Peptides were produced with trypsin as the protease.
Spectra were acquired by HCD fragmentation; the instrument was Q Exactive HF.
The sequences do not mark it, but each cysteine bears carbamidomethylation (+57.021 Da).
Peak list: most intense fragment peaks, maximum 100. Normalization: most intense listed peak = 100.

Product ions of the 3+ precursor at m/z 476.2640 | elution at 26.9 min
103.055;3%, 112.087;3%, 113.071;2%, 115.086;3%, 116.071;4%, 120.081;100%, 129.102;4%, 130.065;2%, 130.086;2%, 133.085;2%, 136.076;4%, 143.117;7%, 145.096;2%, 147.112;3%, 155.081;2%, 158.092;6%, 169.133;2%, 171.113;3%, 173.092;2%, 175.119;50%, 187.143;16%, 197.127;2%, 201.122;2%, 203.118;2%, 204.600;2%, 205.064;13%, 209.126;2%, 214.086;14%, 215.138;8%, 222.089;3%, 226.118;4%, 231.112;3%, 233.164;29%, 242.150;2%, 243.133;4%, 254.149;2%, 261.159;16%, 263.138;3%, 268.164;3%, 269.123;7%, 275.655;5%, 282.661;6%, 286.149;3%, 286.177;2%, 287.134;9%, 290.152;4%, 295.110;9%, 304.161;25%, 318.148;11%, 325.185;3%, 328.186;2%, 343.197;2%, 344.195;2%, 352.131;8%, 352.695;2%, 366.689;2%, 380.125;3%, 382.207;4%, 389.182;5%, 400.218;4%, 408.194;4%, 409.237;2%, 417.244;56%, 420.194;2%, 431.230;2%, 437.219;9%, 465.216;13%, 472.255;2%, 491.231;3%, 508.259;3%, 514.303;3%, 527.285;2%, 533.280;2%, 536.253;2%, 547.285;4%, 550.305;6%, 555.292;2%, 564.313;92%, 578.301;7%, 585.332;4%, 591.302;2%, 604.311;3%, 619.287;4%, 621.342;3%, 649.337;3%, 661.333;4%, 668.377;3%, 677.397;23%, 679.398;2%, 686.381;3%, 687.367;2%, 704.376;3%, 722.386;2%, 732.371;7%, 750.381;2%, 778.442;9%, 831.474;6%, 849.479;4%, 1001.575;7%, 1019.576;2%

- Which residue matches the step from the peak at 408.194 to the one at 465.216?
  The gap comes to 57.022. The residue that fits is glycine (G), residue mass 57.021.

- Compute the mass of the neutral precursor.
  The neutral mass is 1425.770 Da, from (m/z − 1.00728) × 3.

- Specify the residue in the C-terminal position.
  R, arginine.

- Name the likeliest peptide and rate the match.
  IFM(ox)GLATLFLER
ID confidence: secure

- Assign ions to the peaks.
  y1 (175.119), y2 (304.161), y3 (417.244), y3(2+) (209.126), y4 (564.313), y4(2+) (282.661), y5 (677.397), y6 (778.442), y7 (849.479), b2 (261.159), b3 (408.194), b4 (465.216), b5 (578.301), b6 (649.337), b7 (750.381), y1-NH3 (158.092), y2-H2O (286.149), y2-NH3 (287.134), y3-NH3 (400.218), y4-NH3 (547.285), y7-H2O (831.474), y9-H2O (1001.575), b3-CH4SO (344.195), b5-CH4SO (514.303), b7-CH4SO (686.381), b7-H2O (732.371), a2 (233.164), a4 (437.219), a5 (550.305), a6 (621.342), a7 (722.386), int. GL-CO (143.117), int. AT-CO (145.096), int. AT-H2O (155.081), int. GL (171.113), int. AT (173.092), int. TL-CO (187.143), int. TL-H2O (197.127), int. M(ox)G (205.064), int. TL (215.138), int. GLA (242.150), int. LE (243.133), int. LAT-H2O (268.164), int. LAT (286.177), int. FM(ox) (295.110), int. M(ox)GL (318.148), int. GLAT (343.197), int. FM(ox)G (352.131), int. M(ox)GLA (389.182), imm. R-NH3 (112.087), imm. F (120.081)

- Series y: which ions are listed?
  y1, y2, y3, y4, y5, y6 and y7.

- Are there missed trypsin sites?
  There are none.

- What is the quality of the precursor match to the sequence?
  The calculated m/z is 476.2636, so the error is +0.8 ppm.

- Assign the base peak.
  The peak at m/z 120.081 is assigned to imm. F, which represents the immonium ion of phenylalanine.